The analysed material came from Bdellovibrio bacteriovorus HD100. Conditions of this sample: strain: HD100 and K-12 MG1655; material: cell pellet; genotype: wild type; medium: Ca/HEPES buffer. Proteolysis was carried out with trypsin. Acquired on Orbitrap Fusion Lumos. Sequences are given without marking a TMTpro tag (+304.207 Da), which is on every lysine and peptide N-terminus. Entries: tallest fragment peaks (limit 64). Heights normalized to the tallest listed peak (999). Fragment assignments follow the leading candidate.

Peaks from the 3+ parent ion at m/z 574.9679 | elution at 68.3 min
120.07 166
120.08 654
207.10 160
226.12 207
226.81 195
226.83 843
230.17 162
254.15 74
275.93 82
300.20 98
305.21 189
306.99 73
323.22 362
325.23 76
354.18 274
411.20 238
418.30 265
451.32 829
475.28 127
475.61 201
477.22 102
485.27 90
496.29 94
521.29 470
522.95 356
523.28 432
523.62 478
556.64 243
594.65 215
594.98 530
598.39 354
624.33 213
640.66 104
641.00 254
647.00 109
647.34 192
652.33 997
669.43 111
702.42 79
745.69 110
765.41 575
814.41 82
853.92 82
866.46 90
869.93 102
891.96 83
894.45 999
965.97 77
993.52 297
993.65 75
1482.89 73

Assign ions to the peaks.
y1 (120.07), y2 (207.10), intact tag (305.21), int(PQQ) (354.18), int(PQQG) (411.20), b2 (521.29), a3 (624.33), b3 (652.33), b4 (765.41), a5 (866.46), b5 (894.45), b6 (993.52)

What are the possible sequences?
1. SEMLEVPQQGIST - very high

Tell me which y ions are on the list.
y1 and y2.